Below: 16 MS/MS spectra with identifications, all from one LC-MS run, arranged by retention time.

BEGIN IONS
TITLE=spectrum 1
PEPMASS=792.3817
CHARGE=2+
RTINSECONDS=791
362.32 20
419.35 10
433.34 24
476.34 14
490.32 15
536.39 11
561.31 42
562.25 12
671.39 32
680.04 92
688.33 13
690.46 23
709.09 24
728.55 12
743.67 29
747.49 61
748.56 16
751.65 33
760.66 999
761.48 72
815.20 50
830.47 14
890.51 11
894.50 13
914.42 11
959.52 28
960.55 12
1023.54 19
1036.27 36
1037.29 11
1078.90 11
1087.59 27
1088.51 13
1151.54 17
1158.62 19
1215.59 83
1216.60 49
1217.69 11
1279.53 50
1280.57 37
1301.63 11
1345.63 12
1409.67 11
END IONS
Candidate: (+304.21)-GAGGM(+15.99)AEESGLER (90%)
Error: -4.8 ppm
Intensity explained: 11%
Backbone bonds with an ion: 5 of 12
Observed mass: 1582.749 Da
Fragment assignments: y5+ = 561.31, y6+ = 690.46, b1+ = 362.32, b2+ = 433.34, b7+ = 894.50, b8+ = 1023.54, b12+ = 1409.67, b6-H2O+ = 747.49, y5+ isotope = 562.25, b6-H2O+ isotope = 748.56

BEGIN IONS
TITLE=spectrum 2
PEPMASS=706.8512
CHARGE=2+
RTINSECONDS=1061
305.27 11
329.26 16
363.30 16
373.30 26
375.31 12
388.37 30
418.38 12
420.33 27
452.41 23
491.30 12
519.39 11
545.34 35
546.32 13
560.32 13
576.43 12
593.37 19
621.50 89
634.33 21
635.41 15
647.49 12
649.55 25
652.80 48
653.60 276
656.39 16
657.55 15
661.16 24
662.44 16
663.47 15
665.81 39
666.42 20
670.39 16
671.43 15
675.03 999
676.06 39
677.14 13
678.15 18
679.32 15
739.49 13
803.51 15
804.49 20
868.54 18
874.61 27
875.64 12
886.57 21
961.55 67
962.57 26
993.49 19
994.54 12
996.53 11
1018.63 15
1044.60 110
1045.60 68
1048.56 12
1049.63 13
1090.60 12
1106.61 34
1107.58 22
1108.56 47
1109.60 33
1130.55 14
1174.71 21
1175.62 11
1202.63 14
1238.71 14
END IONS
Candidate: (+304.21)-M(+15.99)SAEEQLER (90%)
Error: -2.9 ppm
Intensity explained: 9%
Backbone bonds with an ion: 4 of 8
Observed mass: 1411.688 Da
Fragment assignments: y4+ = 545.34, y7+ = 874.61, y8+ = 961.55, b1+ = 452.41, b7+ = 1109.60, y4+ isotope = 546.32, y7+ isotope = 875.64, y8+ isotope = 962.57

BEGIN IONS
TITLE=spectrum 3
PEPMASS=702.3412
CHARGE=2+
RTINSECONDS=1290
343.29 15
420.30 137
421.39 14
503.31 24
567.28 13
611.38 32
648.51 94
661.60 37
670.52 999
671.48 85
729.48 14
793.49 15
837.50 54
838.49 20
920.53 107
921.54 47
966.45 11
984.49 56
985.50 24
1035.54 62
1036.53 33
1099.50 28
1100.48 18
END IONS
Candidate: (+304.21)-DM(+15.99)PETSFTR (90%)
Error: -1.9 ppm
Intensity explained: 19%
Backbone bonds with an ion: 3 of 8
Observed mass: 1402.668 Da
Fragment assignments: y5+ = 611.38, y7+ = 837.50, y8+ = 984.49, b1+ = 420.30, b2+ = 567.28, b4+ = 793.49, y8-H2O+ = 966.45, b1+ isotope = 421.39, y7+ isotope = 838.49, y8+ isotope = 985.50

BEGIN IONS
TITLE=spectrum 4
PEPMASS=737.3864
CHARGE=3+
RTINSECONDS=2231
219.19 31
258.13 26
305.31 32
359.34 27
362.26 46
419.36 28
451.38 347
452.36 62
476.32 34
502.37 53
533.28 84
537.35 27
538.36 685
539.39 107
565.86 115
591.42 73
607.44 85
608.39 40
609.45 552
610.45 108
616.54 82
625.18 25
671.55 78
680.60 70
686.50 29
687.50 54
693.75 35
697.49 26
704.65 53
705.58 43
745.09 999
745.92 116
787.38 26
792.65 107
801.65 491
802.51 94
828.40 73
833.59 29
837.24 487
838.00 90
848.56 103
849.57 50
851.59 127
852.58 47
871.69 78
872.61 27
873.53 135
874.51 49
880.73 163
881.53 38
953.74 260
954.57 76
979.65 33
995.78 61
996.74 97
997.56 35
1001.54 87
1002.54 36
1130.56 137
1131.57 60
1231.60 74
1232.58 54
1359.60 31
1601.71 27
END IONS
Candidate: (+304.21)-GGGGPGGEQETQELASK(+304.21) (99%)
Error: -2.8 ppm
Intensity explained: 78%
Backbone bonds with an ion: 14 of 16
Observed mass: 2209.137 Da
Fragment assignments: y1+ = 451.38, y2+ = 538.36, y3+ = 609.45, y3++ = 305.31, y5+ = 851.59, y6+ = 979.65, b1+ = 362.26, b2+ = 419.36, b3+ = 476.32, b4+ = 533.28, b6+ = 687.50, b8+ = 873.53, b9+ = 1001.54, b10+ = 1130.56, b10++ = 565.86, b11+ = 1231.60, b11++ = 616.54, b12+ = 1359.60, b12++ = 680.60, b13++ = 745.09, b14+ = 1601.71, b14++ = 801.65, b15++ = 837.24, b16++ = 880.73, y3-H2O+ = 591.42, y5-H2O+ = 833.59, b11-H2O++ = 607.44, b12-H2O++ = 671.55, b14-H2O++ = 792.65, y1+ isotope = 452.36, y2+ isotope = 539.39, y3+ isotope = 610.45, y5+ isotope = 852.58, b8+ isotope = 874.51, b9+ isotope = 1002.54, b10+ isotope = 1131.57, b11+ isotope = 1232.58

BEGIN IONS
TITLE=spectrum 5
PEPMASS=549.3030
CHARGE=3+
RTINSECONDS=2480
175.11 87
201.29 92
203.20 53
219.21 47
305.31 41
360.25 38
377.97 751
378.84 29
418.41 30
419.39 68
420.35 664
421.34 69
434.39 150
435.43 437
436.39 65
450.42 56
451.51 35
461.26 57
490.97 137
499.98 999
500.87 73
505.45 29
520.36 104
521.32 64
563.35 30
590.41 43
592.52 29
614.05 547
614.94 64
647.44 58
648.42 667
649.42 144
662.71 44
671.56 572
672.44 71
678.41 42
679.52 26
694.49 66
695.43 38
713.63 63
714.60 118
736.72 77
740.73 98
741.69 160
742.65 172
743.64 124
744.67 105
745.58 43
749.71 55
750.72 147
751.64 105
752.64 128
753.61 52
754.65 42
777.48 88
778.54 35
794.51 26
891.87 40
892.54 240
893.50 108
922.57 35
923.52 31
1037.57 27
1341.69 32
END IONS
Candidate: (+304.21)-DIDEDFK(+304.21)R (98%)
Error: -3.7 ppm
Intensity explained: 59%
Backbone bonds with an ion: 6 of 7
Observed mass: 1644.887 Da
Fragment assignments: y1+ = 175.11, y3++ = 377.97, y4++ = 435.43, y5++ = 499.98, y7++ = 614.05, b1+ = 420.35, b3+ = 648.42, b4+ = 777.48, b5+ = 892.54, b6++ = 520.36, y2-NH3+ = 590.41, y5-H2O++ = 490.97, a2+ = 505.45, b1+ isotope = 421.34, b3+ isotope = 649.42, b4+ isotope = 778.54, b5+ isotope = 893.50

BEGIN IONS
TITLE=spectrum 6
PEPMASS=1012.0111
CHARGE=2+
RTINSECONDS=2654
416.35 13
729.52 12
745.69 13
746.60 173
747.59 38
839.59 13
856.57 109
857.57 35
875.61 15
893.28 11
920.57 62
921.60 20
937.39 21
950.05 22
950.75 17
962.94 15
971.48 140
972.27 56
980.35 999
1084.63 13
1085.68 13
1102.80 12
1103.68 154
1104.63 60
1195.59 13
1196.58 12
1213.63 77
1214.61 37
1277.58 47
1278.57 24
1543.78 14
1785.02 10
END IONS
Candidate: (+304.21)-RIGDELDNNM(+15.99)ELQR (90%)
Error: -1.5 ppm
Intensity explained: 34%
Backbone bonds with an ion: 4 of 13
Observed mass: 2022.008 Da
Fragment assignments: y3+ = 416.35, y7+ = 920.57, y10+ = 1277.58, b4+ = 746.60, b5+ = 875.61, b7+ = 1103.68, b4-NH3+ = 729.52, b6-NH3+ = 971.48, b7-H2O+ = 1085.68, b4+ isotope = 747.59, y7+ isotope = 921.60, b7+ isotope = 1104.63, y10+ isotope = 1278.57

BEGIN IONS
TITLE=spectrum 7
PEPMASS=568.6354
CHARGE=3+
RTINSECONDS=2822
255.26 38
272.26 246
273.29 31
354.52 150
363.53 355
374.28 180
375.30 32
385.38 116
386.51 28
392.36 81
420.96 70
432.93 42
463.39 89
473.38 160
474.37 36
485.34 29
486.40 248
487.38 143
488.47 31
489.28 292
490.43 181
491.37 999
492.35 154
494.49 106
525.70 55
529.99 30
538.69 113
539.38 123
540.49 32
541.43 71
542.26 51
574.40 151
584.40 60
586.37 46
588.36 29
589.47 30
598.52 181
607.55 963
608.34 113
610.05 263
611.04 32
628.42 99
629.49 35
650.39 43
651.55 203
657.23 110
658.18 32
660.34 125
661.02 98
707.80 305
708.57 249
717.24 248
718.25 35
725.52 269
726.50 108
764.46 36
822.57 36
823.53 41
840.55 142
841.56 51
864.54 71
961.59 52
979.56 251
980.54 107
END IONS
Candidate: (+304.21)-SVPEM(+15.99)DPAATIPR (99%)
Error: -1.4 ppm
Intensity explained: 74%
Backbone bonds with an ion: 11 of 12
Observed mass: 1702.884 Da
Fragment assignments: y2+ = 272.26, y3+ = 385.38, y4+ = 486.40, y6+ = 628.42, y7+ = 725.52, y7++ = 363.53, y8+ = 840.55, y8++ = 420.96, y9++ = 494.49, y11++ = 607.55, y12++ = 657.23, b1+ = 392.36, b2+ = 491.37, b3+ = 588.36, b5+ = 864.54, b6+ = 979.56, b8++ = 574.40, b9++ = 610.05, b10++ = 660.34, b11++ = 717.24, y2-NH3+ = 255.26, y8-H2O+ = 822.57, y8-NH3+ = 823.53, y9-H2O++ = 485.34, y11-H2O++ = 598.52, b2-H2O+ = 473.38, b6-H2O+ = 961.59, b10-H2O++ = 651.55, b11-H2O++ = 707.80, a2+ = 463.39, y3+ isotope = 386.51, b2-H2O+ isotope = 474.37, b2+ isotope = 492.35, y6+ isotope = 629.49, y7+ isotope = 726.50, y8+ isotope = 841.56, b6+ isotope = 980.54

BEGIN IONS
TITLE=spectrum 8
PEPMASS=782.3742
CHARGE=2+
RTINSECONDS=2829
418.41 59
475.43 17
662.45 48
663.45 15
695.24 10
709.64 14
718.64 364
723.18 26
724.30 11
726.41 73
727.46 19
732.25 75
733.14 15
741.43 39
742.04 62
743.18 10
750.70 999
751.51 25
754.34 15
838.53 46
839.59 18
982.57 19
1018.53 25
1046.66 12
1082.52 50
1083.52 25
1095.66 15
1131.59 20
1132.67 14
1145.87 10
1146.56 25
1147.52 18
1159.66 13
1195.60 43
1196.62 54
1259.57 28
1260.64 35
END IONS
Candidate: (+304.21)-LGM(+15.99)TDAFM(+15.99)EGR (90%)
Error: -2.4 ppm
Intensity explained: 12%
Backbone bonds with an ion: 3 of 10
Observed mass: 1562.734 Da
Fragment assignments: y6+ = 726.41, y10+ = 1146.56, b1+ = 418.41, b2+ = 475.43, b5+ = 838.53, y6+ isotope = 727.46, b5+ isotope = 839.59, y10+ isotope = 1147.52

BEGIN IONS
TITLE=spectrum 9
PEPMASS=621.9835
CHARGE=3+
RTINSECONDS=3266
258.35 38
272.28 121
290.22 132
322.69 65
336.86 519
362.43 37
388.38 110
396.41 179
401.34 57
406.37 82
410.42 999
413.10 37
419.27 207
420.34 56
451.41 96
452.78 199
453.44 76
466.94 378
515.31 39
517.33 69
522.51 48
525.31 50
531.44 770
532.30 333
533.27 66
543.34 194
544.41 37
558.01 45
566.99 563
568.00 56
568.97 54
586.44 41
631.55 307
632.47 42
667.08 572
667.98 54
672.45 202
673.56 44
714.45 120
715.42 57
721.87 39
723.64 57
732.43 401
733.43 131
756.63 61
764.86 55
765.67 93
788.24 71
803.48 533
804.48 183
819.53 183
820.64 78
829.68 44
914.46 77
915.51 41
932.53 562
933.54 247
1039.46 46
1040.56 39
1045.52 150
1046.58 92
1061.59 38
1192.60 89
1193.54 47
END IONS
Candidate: (+304.21)-THEFIEAEAIEDR (99%)
Error: -1.6 ppm
Intensity explained: 79%
Backbone bonds with an ion: 10 of 12
Observed mass: 1862.929 Da
Fragment assignments: y2+ = 290.22, y3+ = 419.27, y4+ = 532.30, y6+ = 732.43, y7+ = 803.48, y9+ = 1045.52, y10+ = 1192.60, b1+ = 406.37, b2+ = 543.34, b3+ = 672.45, b3++ = 336.86, b4+ = 819.53, b4++ = 410.42, b6+ = 1061.59, b6++ = 531.44, b7++ = 566.99, b8++ = 631.55, b9++ = 667.08, b10++ = 723.64, y5-NH3+ = 586.44, b2-H2O+ = 525.31, b2++ or y2-H2O+ = 272.28, y8++ or b5++ = 466.94, b10-H2O++ or y6-H2O+ = 714.45, y8+ or b5+ = 932.53, y3+ isotope = 420.34, y4+ isotope = 533.27, b2+ isotope = 544.41, b3+ isotope = 673.56, y6+ isotope = 733.43, y7+ isotope = 804.48, b4+ isotope = 820.64, y9+ isotope = 1046.58, y10+ isotope = 1193.54

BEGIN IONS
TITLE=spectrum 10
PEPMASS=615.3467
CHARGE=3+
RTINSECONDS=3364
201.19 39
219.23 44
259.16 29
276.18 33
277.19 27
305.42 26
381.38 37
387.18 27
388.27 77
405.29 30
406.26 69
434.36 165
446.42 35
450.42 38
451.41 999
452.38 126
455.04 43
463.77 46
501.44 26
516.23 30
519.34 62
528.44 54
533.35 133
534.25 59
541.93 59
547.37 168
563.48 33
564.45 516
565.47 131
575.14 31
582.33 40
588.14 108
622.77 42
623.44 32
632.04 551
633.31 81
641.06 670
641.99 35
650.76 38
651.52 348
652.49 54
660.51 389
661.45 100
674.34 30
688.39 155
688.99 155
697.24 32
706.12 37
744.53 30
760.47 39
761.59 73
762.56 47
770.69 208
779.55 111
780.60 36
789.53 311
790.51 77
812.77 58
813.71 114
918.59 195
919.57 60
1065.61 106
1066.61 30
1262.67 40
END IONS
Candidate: (+304.21)-ELLEEM(+15.99)QSLK(+304.21) (99%)
Error: -2.1 ppm
Intensity explained: 74%
Backbone bonds with an ion: 9 of 9
Observed mass: 1843.018 Da
Fragment assignments: y1+ = 451.41, y2+ = 564.45, y3+ = 651.52, y4+ = 779.55, y5++ = 463.77, y6++ = 528.44, y9++ = 706.12, b1+ = 434.36, b2+ = 547.37, b3+ = 660.51, b4+ = 789.53, b5+ = 918.59, b6+ = 1065.61, b6++ = 533.35, b8++ = 641.06, b8-H2O+ = 1262.67, b8-H2O++ = 632.04, b9-H2O++ = 688.39, a1+ = 406.26, y1+ isotope = 452.38, y2+ isotope = 565.47, y3+ isotope = 652.49, b3+ isotope = 661.45, y4+ isotope = 780.60, b4+ isotope = 790.51, b5+ isotope = 919.57, b6+ isotope = 1066.61

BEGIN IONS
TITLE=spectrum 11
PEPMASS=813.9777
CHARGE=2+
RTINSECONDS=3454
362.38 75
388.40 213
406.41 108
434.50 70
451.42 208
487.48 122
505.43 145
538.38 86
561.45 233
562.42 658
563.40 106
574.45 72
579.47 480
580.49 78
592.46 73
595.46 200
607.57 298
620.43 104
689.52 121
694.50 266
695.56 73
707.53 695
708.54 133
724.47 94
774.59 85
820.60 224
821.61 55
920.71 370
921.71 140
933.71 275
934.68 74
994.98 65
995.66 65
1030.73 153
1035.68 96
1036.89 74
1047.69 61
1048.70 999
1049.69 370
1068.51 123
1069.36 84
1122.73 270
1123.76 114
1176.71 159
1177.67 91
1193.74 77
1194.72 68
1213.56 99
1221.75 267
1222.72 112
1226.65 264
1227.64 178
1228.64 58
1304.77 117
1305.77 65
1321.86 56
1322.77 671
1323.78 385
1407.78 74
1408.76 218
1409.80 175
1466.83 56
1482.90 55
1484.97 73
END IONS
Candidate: (+304.21)-TVSDLIDQK(+304.21) (99%)
Error: -2.5 ppm
Intensity explained: 57%
Backbone bonds with an ion: 8 of 8
Observed mass: 1625.941 Da
Fragment assignments: y1+ = 451.42, y2+ = 579.47, y3+ = 694.50, y5+ = 920.71, y6+ = 1035.68, y7+ = 1122.73, y8+ = 1221.75, b1+ = 406.41, b2+ = 505.43, b3+ = 592.46, b4+ = 707.53, b5+ = 820.60, b6+ = 933.71, b7+ = 1048.70, b8+ = 1176.71, y1-NH3+ = 434.50, y2-H2O+ = 561.45, b2-H2O+ = 487.48, b3-H2O+ = 574.45, b4-H2O+ = 689.52, b7-H2O+ = 1030.73, y2+ isotope = 580.49, y3+ isotope = 695.56, b4+ isotope = 708.54, b5+ isotope = 821.61, y5+ isotope = 921.71, b6+ isotope = 934.68, b7+ isotope = 1049.69, y7+ isotope = 1123.76, b8+ isotope = 1177.67, y8+ isotope = 1222.72

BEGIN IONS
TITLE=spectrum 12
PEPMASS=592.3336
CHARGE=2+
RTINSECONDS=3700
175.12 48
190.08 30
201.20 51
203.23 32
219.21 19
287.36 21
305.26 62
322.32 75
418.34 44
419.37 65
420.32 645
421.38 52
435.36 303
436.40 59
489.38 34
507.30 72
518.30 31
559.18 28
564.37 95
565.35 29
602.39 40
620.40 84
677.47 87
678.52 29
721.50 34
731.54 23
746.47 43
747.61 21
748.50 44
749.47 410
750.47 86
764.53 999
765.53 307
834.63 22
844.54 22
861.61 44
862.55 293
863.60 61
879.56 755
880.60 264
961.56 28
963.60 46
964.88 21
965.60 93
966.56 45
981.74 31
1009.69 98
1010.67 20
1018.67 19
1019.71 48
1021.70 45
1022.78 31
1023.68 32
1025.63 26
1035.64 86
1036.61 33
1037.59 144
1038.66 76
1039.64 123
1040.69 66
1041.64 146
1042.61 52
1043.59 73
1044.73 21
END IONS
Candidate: (+304.21)-DSLELFR (99%)
Error: -2.1 ppm
Intensity explained: 61%
Backbone bonds with an ion: 6 of 6
Observed mass: 1182.653 Da
Fragment assignments: y1+ = 175.12, y2+ = 322.32, y3+ = 435.36, y4+ = 564.37, y5+ = 677.47, y6+ = 764.53, b1+ = 420.32, b2+ = 507.30, b3+ = 620.40, b4+ = 749.47, b5+ = 862.55, b6+ = 1009.69, y2-NH3+ = 305.26, y3-NH3+ = 418.34, y6-H2O+ = 746.47, b2-H2O+ = 489.38, b3-H2O+ = 602.39, b4-H2O+ = 731.54, b5-H2O+ = 844.54, a4+ = 721.50, b1+ isotope = 421.38, y3+ isotope = 436.40, y4+ isotope = 565.35, y5+ isotope = 678.52, y6-H2O+ isotope = 747.61, b4+ isotope = 750.47, y6+ isotope = 765.53, b5+ isotope = 863.60, b6+ isotope = 1010.67

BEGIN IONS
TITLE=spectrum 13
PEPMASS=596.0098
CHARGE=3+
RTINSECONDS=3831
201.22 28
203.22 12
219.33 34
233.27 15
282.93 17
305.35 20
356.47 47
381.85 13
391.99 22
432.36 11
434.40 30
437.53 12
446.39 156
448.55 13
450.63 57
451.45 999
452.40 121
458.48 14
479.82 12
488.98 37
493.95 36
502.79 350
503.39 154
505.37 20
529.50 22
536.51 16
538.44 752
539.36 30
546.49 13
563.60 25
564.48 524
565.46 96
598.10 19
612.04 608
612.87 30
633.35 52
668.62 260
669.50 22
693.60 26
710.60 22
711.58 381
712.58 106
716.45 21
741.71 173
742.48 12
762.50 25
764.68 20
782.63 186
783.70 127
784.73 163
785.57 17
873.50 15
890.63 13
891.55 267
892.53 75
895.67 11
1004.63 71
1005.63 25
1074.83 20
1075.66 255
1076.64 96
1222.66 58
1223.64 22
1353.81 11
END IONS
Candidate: (+304.21)-EAQEEIAFLK(+304.21) (99%)
Error: -3.2 ppm
Intensity explained: 82%
Backbone bonds with an ion: 8 of 9
Observed mass: 1785.008 Da
Fragment assignments: y1+ = 451.45, y2+ = 564.48, y3+ = 711.58, y3++ = 356.47, y4+ = 782.63, y4++ = 391.99, y5+ = 895.67, b2+ = 505.37, b3+ = 633.35, b4+ = 762.50, b5+ = 891.55, b5++ = 446.39, b6+ = 1004.63, b6++ = 502.79, b7+ = 1075.66, b7++ = 538.44, b8+ = 1222.66, b8++ = 612.04, b9++ = 668.62, y3-H2O+ = 693.60, y4-H2O+ = 764.68, b6-H2O++ = 493.95, b7-H2O++ = 529.50, y1+ isotope = 452.40, y2+ isotope = 565.46, y3+ isotope = 712.58, b5+ isotope = 892.53, b6+ isotope = 1005.63, b7+ isotope = 1076.64, b8+ isotope = 1223.64

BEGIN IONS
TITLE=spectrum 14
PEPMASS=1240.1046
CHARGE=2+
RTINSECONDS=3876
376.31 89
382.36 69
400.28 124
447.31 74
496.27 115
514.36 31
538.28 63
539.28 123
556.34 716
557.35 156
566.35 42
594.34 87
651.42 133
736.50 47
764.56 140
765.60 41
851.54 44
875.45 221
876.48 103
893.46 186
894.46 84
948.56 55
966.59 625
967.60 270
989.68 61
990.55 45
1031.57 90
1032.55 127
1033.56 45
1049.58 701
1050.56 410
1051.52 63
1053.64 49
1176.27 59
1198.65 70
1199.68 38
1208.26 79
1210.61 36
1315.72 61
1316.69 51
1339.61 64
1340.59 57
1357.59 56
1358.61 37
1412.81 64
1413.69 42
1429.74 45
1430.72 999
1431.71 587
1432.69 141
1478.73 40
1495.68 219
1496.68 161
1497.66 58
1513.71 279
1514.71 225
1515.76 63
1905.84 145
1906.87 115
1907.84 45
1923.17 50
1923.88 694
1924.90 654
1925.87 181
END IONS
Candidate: (+304.21)-AAFGISDSYVDGSSFDPQRR (99%)
Error: -5.5 ppm
Intensity explained: 79%
Backbone bonds with an ion: 11 of 19
Observed mass: 2478.195 Da
Fragment assignments: y4+ = 556.34, y9+ = 1049.58, y13+ = 1513.71, b1+ = 376.31, b2+ = 447.31, b3+ = 594.34, b4+ = 651.42, b5+ = 764.56, b6+ = 851.54, b7+ = 966.59, b8+ = 1053.64, b10+ = 1315.72, b11+ = 1430.72, b16+ = 1923.88, y4-H2O+ = 538.28, y4-NH3+ = 539.28, y9-H2O+ = 1031.57, y9-NH3+ = 1032.55, y13-H2O+ = 1495.68, b7-H2O+ = 948.56, b9-H2O+ = 1198.65, b11-H2O+ = 1412.81, b16-H2O+ = 1905.84, a3+ = 566.35, a5+ = 736.50, y4+ isotope = 557.35, b5+ isotope = 765.60, b7+ isotope = 967.60, y9-NH3+ isotope = 1033.56, y9+ isotope = 1050.56, b9-H2O+ isotope = 1199.68, b10+ isotope = 1316.69, b11-H2O+ isotope = 1413.69, b11+ isotope = 1431.71, y13+ isotope = 1514.71, b16-H2O+ isotope = 1906.87, b16+ isotope = 1924.90

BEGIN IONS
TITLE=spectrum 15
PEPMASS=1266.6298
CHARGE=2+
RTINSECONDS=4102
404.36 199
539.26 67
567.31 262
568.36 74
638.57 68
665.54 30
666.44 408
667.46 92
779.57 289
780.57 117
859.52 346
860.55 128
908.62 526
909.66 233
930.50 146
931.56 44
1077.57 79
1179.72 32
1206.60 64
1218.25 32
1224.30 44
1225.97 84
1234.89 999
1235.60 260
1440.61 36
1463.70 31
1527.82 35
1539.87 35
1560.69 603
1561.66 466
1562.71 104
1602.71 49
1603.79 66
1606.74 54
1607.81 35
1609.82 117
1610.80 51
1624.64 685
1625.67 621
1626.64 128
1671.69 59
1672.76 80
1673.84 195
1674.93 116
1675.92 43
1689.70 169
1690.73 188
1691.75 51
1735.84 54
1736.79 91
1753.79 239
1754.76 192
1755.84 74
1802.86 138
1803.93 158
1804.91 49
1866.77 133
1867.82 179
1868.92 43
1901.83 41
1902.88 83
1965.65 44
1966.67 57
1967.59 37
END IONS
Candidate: (+304.21)-VYVIEPSSM(+15.99)EFAPC(+57.02)QVEAR (90%)
Error: +4.2 ppm
Intensity explained: 57%
Backbone bonds with an ion: 12 of 18
Observed mass: 2531.245 Da
Fragment assignments: y7+ = 859.52, y8+ = 930.50, y9+ = 1077.57, y10+ = 1206.60, y12+ = 1440.61, y13+ = 1527.82, y14+ = 1624.64, y15+ = 1753.79, y16+ = 1866.77, b1+ = 404.36, b2+ = 567.31, b3+ = 666.44, b4+ = 779.57, b5+ = 908.62, b8+ = 1179.72, b11+ = 1602.71, b12+ = 1673.84, y14-H2O+ = 1606.74, y15-H2O+ = 1735.84, y15-NH3+ = 1736.79, a3+ = 638.57, a14+ = 1902.88, b2+ isotope = 568.36, b3+ isotope = 667.46, b4+ isotope = 780.57, y7+ isotope = 860.55, b5+ isotope = 909.66, y8+ isotope = 931.56, y14+ isotope = 1625.67, b12+ isotope = 1674.93, y15+ isotope = 1754.76, y16+ isotope = 1867.82

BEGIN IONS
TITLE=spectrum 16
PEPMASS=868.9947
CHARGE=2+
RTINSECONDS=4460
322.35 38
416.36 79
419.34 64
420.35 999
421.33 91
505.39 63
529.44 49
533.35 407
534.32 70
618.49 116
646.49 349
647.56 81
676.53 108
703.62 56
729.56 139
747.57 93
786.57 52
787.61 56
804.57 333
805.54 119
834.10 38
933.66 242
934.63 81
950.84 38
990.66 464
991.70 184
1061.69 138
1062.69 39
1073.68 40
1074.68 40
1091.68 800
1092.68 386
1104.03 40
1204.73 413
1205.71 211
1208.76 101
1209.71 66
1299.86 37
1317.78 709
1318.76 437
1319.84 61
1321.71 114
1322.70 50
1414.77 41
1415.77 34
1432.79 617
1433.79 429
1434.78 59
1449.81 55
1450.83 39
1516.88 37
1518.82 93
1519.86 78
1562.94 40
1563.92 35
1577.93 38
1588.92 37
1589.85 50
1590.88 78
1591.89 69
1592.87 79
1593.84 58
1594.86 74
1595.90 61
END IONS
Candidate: (+304.21)-DLLTGEQFIQLR (99%)
Error: -1.5 ppm
Intensity explained: 75%
Backbone bonds with an ion: 9 of 11
Observed mass: 1735.975 Da
Fragment assignments: y3+ = 416.36, y4+ = 529.44, y5+ = 676.53, y8+ = 990.66, y9+ = 1091.68, y10+ = 1204.73, y11+ = 1317.78, b1+ = 420.35, b2+ = 533.35, b3+ = 646.49, b4+ = 747.57, b7+ = 1061.69, b8+ = 1208.76, b9+ = 1321.71, b10+ = 1449.81, b11+ = 1562.94, y9-H2O+ = 1073.68, y9-NH3+ = 1074.68, y11-H2O+ = 1299.86, b4-H2O+ = 729.56, a2+ = 505.39, a3+ = 618.49, y6+ or b5+ = 804.57, y7+ or b6+ = 933.66, b1+ isotope = 421.33, b2+ isotope = 534.32, b3+ isotope = 647.56, y8+ isotope = 991.70, b7+ isotope = 1062.69, y9+ isotope = 1092.68, y10+ isotope = 1205.71, b8+ isotope = 1209.71, y11+ isotope = 1318.76, b9+ isotope = 1322.70, b10+ isotope = 1450.83, b11+ isotope = 1563.92

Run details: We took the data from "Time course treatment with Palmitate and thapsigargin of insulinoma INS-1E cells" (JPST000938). This one is from Rattus rattus. Recorded for this sample: material: INS-1E insulinoma cells; strain: INS-1E. The proteins had been digested by trypsin. Mass spectrometer LTQ Orbitrap Velos, fragmentation CID. Fragment tolerance: 0.5 m/z.